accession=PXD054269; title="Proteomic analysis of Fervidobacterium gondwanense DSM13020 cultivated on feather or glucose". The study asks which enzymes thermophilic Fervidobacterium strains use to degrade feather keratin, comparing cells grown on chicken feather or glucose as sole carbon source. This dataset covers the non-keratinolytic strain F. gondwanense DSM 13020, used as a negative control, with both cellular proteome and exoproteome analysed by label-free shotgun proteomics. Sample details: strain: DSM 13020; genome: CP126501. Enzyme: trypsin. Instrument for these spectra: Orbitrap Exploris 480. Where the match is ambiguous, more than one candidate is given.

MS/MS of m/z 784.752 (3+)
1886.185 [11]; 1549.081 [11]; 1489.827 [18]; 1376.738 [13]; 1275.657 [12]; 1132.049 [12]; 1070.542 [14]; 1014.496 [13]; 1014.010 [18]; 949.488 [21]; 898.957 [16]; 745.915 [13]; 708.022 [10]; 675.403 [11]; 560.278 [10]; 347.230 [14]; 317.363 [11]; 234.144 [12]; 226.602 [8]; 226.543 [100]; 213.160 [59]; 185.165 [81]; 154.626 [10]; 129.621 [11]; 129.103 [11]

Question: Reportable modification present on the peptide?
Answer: Yes, report carbamidomethylation on C6.

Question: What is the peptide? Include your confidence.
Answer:
1) VIIETC[+57.0215]FLTDEEKVAASVISK - near certain, 99%

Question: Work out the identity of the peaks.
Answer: 234.144 -> y2 | 347.230 -> y3 | 675.403 -> y7 | 1275.657 -> y12 | 1376.738 -> y13 | 1489.827 -> y14 | 898.957 -> y16 2+ | 949.488 -> y17 2+ | 1014.010 -> y18 2+ | 1070.542 -> y19 2+ | 213.160 -> b2 | 129.103 -> y1-H2O | 185.165 -> a2

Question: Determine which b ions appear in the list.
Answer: b2.

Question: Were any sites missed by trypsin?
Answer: It contains 1, located after K13.